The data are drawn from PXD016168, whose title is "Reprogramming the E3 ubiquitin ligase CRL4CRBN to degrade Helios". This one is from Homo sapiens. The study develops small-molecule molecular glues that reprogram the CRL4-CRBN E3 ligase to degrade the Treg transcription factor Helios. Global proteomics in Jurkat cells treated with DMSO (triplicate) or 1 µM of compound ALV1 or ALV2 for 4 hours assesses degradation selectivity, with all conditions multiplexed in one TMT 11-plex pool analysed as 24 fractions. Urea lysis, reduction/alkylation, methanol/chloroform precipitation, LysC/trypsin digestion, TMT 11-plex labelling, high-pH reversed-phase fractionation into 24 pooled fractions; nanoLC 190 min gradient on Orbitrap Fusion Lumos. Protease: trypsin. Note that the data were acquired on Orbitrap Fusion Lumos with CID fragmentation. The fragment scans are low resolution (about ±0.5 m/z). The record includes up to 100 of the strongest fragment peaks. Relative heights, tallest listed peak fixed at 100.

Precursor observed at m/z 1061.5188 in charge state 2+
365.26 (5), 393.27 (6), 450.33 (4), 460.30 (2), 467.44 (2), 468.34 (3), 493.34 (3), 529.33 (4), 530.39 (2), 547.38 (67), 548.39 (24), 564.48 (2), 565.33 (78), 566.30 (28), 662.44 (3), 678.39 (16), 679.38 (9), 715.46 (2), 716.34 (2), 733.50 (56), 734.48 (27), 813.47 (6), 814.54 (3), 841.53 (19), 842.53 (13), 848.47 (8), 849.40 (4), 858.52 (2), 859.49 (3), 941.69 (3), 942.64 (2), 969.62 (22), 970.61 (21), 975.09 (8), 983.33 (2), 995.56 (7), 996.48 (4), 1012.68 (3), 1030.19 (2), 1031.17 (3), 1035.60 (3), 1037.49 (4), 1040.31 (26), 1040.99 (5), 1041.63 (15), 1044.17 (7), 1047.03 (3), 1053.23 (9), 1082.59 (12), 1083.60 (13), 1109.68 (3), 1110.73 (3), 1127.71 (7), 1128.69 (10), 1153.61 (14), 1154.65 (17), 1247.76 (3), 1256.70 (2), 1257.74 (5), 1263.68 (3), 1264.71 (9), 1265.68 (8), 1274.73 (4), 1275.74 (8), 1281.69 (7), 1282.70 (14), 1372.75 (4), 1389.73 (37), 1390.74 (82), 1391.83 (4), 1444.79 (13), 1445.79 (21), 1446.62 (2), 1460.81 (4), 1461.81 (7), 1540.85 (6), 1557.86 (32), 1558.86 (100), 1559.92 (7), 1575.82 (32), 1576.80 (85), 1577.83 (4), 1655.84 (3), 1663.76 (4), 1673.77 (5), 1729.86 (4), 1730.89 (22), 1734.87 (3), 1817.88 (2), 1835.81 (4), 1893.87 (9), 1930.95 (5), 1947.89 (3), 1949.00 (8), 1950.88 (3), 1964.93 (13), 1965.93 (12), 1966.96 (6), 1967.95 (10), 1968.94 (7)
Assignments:
| m/z | ion |
|---|---|
| 1558.86 | b(12)-17 |
| 565.33 | b(3) |
| 547.38 | y(5) |
| 733.50 | y(7) |
| 1389.73 | b(10) |
| 1575.82 | b(12) |
| 1557.86 | y(14) |
| 566.30 | b(3) 13C |
| 734.48 | y(7) 13C |
| 548.39 | y(5) 13C |
| 969.62 | b(6) |
| 841.53 | b(5) |
| 678.39 | b(4) |
| 1153.61 | y(11) |
| 1444.79 | y(13) |
| 842.53 | b(5) 13C |
| 1082.59 | y(10) |
| 1264.71 | y(12)-17 |
| 679.38 | b(4) 13C |
| 848.47 | y(8) |
| 1265.68 | y(12)-17 13C |
| 1281.69 | y(12) |
| 1127.71 | b(8) |
| 1559.92 | b(12)-17 13C |
| 995.56 | y(9) |
| 1540.85 | y(14)-17 |
| 393.27 | b(1) |
| 813.47 | a(5) |
| 1257.74 | b(9)-17 |
| 365.26 | a(1) |
| 1930.95 | b(16)-17 |
| 1729.86 | y(16) |
| 849.40 | y(8) 13C |
| 1372.75 | b(10)-17 |
| 996.48 | y(9) 13C |
| 529.33 | y(5)-18 |
| 450.33 | b(2) |
| 1274.73 | b(9) |
| 1460.81 | b(11) |
| 1655.84 | y(15)-17 |
| 662.44 | y(6) |
| 1947.89 | b(16) |
| 1012.68 | a(7) |
| 1110.73 | b(8)-17 |
| 941.69 | a(6) |
| 1263.68 | y(12)-18 |
| 1109.68 | b(8)-18 |
| 715.46 | y(7)-18 |
| 1256.70 | b(9)-18 |
| 1817.88 | b(15)-17 |
| 460.30 | y(4) |
Putative IDs: {"[TMT6plex]-YGDLYQASFDADSATLR": "99%"}
Modifications: a TMT 6/10/11-plex tag on the N-terminus
Share of listed intensity explained: 59%
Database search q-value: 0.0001
Organism: Homo sapiens